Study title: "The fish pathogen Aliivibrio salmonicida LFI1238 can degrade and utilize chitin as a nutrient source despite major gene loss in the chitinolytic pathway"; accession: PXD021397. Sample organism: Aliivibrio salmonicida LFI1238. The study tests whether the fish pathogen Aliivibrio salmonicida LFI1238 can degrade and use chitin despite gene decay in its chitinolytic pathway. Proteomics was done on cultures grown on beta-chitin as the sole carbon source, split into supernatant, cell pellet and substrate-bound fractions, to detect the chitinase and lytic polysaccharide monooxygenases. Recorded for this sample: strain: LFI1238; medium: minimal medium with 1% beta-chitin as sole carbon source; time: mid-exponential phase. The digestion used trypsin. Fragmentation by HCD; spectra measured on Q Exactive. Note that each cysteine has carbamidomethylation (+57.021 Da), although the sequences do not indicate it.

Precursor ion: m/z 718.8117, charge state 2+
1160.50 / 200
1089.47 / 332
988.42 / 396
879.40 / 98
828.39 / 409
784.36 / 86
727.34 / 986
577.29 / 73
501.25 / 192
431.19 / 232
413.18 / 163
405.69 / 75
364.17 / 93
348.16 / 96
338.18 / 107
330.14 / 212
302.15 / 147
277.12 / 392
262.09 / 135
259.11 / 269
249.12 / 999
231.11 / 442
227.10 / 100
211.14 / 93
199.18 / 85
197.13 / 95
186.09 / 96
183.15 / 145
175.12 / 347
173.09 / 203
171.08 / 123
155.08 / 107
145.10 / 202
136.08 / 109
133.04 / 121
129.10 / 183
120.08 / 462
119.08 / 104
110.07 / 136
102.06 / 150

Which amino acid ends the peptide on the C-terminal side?
It is arginine (R).

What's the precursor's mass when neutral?
The neutral mass is 1435.609 Da, from (m/z − 1.00728) × 2.

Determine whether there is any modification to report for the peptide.
No, there is none to report.

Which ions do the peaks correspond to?
ion	m/z
a_1	102.06
F immonium	120.08
C(cam) immonium	133.04
Y immonium	136.08
int AT-CO	145.10
int AT-H2O	155.08
int AT	173.09
y_1	175.12
int PE	227.10
a_2	249.12
b_2-H2O	259.11
int TC	262.09
b_2	277.12
b_3-H2O	330.14
y_2	338.18
b_3	348.16
y_5^2+	364.17
y_6-H2O^2+	405.69
b_4-H2O	431.19
y_3	501.25
y_5	727.34
y_6	828.39
y_7	988.42
y_8	1089.47
y_9	1160.50

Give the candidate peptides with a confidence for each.
EFATCTPEYYR
Assignment confidence: very high

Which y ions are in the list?
y1, y2, y3, y5, y6, y7, y8 and y9.

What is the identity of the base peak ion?
m/z 249.12 = a_2; the first 2 residues (EF), charge 1+, minus CO.

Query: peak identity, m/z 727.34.
You are looking at y_5 at m/z 727.34, which corresponds to the last 5 residues (PEYYR), charge 1+.

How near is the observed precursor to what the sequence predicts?
Calc. m/z 718.8112, error +0.7 ppm.